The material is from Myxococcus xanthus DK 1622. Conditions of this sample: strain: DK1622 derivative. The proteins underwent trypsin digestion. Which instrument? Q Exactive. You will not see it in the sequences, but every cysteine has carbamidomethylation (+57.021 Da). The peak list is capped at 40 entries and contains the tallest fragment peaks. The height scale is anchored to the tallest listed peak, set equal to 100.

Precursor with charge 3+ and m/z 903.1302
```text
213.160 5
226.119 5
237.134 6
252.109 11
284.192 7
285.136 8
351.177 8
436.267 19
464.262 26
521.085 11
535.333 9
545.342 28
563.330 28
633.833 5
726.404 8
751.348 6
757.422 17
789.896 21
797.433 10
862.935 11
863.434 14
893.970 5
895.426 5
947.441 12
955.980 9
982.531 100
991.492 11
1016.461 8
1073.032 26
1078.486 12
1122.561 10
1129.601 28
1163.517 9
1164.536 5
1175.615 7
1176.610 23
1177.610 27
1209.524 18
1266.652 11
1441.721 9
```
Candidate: IVNHVYAWGSGGTVHFPQPDGTLVR - very likely
Modified residues: none
Precursor error: +0.8 ppm
Intensity explained: 73%
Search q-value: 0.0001
Protein's organism: Myxococcus xanthus
Neutral mass: 2706.369 Da
Fragment ions:
```text
213.160 5 = b2+
226.119 5 = internal PQ
237.134 6 = internal HV
252.109 11 = internal NH
284.192 7 = ?
285.136 8 = internal HF
351.177 8 = internal VNH
436.267 19 = a4+
464.262 26 = b4+
521.085 11 = ?
535.333 9 = a5+
545.342 28 = y5+
563.330 28 = b5+
633.833 5 = y11++
726.404 8 = ?
751.348 6 = ?
757.422 17 = y7+
789.896 21 = b15++
797.433 10 = b7+
862.935 11 = y17++
863.434 14 = b16++
893.970 5 = ?
895.426 5 = ?
947.441 12 = ?
955.980 9 = y18++
982.531 100 = y9+
991.492 11 = y19++
1016.461 8 = ?
1073.032 26 = y20++
1078.486 12 = ?
1122.561 10 = y21++
1129.601 28 = y10+
1163.517 9 = ?
1164.536 5 = ?
1175.615 7 = ?
1176.610 23 = ?
1177.610 27 = ?
1209.524 18 = ?
1266.652 11 = y11+
1441.721 9 = b14+
```